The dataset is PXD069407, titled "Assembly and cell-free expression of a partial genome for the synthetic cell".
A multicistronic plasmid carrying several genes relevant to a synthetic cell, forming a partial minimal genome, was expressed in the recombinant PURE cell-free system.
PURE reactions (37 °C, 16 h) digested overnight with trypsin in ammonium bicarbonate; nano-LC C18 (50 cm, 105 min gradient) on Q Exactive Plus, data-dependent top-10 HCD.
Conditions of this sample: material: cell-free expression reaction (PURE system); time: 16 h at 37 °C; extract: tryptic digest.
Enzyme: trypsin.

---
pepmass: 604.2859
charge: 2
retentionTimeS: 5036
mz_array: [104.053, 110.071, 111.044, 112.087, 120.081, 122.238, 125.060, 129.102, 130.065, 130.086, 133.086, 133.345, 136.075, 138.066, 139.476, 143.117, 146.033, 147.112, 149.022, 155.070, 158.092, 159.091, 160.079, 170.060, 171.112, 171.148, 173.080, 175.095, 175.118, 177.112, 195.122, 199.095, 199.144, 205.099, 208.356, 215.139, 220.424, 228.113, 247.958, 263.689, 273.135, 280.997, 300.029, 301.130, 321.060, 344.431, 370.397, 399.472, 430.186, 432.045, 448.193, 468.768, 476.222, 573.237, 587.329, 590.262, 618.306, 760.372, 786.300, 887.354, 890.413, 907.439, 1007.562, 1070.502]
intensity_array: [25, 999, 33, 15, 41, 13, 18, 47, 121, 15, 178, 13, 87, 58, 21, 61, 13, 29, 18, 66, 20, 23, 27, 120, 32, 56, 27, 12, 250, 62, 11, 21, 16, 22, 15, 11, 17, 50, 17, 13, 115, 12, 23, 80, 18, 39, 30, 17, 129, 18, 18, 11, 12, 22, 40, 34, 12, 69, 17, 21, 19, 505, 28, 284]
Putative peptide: HYFGINWDR, almost certain, 99%
Theoretical neutral mass: 1206.5570 Da
Matched intensity: 66%
Bond coverage: 6 of 8
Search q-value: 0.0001
From protein: Proline--tRNA ligase (proS, Q8X8W2)
Neutral mass: 1206.557 Da
Annotated peaks:
110.07,Imm-H
907.44,y7
1070.50,y8
175.12,y1
430.19,b3-H2O
273.14,a2
136.08,Imm-Y
301.13,b2
760.37,y6
143.12,GI-CO internal
120.08,Imm-F
590.26,y4
171.11,GI internal
159.09,Imm-W
573.24,y4-NH3
158.09,y1-NH3
890.41,y7-NH3
448.19,b3
112.09,Imm-R-NH3
618.31,b5
476.22,y3